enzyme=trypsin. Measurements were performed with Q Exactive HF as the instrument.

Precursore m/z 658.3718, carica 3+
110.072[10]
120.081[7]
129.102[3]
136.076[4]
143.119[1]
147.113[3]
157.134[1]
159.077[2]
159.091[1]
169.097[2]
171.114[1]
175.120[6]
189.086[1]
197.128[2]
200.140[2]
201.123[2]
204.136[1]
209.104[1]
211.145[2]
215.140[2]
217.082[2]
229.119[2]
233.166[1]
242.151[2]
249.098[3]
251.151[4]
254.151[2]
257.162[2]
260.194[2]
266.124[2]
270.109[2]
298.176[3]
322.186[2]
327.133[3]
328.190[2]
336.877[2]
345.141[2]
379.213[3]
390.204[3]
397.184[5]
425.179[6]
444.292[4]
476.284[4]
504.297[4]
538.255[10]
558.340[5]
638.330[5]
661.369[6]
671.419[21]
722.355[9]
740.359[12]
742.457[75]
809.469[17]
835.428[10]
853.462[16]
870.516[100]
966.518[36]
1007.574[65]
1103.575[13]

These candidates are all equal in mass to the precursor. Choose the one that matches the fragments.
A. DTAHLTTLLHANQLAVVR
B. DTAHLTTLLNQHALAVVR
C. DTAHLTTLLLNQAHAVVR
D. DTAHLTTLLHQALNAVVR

D
A count of matched b and y ions gives 11 for A, 9 for B, 10 for C and 14 for D.

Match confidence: 0.99
Peak labels:
| m/z | ion |
|---|---|
| 175.120 | y1 |
| 444.292 | y4 |
| 558.340 | y5 |
| 671.419 | y6 |
| 742.457 | y7 |
| 870.516 | y8 |
| 1007.574 | y9 |
| 504.297 | y9++ |
| 217.082 | b2 |
| 425.179 | b4 |
| 538.255 | b5 |
| 740.359 | b7 |
| 966.518 | b9 |
| 1103.575 | b10 |
| 257.162 | y2-NH3 |
| 270.109 | b3-H2O |
| 722.355 | b7-H2O |
| 835.428 | b8-H2O |
| 189.086 | a2 |
| 397.184 | a4 |
| 143.119 | internal AV-CO |
| 171.114 | internal AV |
| 197.128 | internal LT-H2O |
| 209.104 | internal AH |
| 215.140 | internal LT |
| 251.151 | internal HL |
| 266.124 | internal HQ |
| 322.186 | internal AHL |
| 110.072 | Imm-H |